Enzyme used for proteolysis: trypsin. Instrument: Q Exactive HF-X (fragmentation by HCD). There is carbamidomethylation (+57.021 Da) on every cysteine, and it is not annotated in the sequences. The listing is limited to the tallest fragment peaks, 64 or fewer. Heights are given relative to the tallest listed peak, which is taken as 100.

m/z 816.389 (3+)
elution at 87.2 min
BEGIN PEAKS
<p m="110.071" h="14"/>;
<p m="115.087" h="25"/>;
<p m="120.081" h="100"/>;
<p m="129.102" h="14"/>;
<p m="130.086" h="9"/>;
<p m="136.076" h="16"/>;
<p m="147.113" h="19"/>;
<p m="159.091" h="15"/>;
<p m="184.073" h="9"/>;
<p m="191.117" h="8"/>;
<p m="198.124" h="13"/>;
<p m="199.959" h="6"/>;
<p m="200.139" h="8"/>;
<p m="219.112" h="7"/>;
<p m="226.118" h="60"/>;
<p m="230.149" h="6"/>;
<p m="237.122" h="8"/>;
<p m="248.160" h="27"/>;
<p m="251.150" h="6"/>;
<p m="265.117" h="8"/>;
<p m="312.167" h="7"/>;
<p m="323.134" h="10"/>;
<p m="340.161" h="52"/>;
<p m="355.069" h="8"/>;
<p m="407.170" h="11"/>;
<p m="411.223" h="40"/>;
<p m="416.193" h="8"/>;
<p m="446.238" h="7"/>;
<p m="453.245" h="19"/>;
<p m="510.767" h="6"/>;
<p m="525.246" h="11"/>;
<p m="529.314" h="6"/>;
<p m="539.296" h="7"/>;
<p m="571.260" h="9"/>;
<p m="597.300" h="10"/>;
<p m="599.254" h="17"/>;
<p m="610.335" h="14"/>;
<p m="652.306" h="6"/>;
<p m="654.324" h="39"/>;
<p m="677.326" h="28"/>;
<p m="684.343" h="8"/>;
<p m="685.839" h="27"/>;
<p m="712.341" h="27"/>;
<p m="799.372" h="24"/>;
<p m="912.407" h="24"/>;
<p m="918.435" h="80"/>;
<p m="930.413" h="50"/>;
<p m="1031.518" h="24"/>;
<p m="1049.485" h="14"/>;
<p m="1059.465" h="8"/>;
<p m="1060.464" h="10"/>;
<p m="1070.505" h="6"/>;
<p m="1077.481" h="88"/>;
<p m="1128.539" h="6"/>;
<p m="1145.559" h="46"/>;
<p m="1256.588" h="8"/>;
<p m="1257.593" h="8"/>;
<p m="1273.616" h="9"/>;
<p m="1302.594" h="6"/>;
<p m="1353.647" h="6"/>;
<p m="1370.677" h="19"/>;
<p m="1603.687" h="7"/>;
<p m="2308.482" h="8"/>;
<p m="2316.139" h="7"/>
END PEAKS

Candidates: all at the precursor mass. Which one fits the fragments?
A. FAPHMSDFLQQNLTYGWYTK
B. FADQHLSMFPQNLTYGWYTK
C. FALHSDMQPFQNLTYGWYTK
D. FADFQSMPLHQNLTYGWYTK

Answer: B (FADQHLSMFPQNLTYGWYTK). Matched b and y ions per candidate: 11 for A, 18 for B, 12 for C and 11 for D.

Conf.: 0.99
Fragment annotation: imm(F) 120.081; b9+ 1077.481; y7+ 918.435; internal-PQ 226.118; internal-PQN 340.161; b8+ 930.413; y9+ 1145.559; y3+ 411.223; y5+ 654.324; y11-NH3++ 677.326; y2+ 248.160; b6+ 712.341; y11++ 685.839; y8+ 1031.518; b8-H2O+ 912.407; b7+ 799.372; y1+ 147.113; y11+ 1370.677; internal-PQNL 453.245; b5+ 599.254; imm(Y) 136.076; imm(W) 159.091; a9+ 1049.485; imm(H) 110.071; y1-H2O+ 129.102; internal-PQ-CO 198.124; internal-YGW 407.170; b9-H2O+ iso1 1060.464; y4+ 597.300; y10+ 1273.616; y1-NH3+ 130.086; a5+ 571.260; y10-NH3+ iso1 1257.593; internal-TY-CO 237.122; b9-H2O+ 1059.465; a2+ 191.117; a6+ 684.343; internal-TY 265.117; y10-NH3+ 1256.588; b2+ 219.112; y2-H2O+ 230.149; internal-HL 251.150; y9-NH3+ 1128.539; b11+ 1302.594; y11-NH3+ 1353.647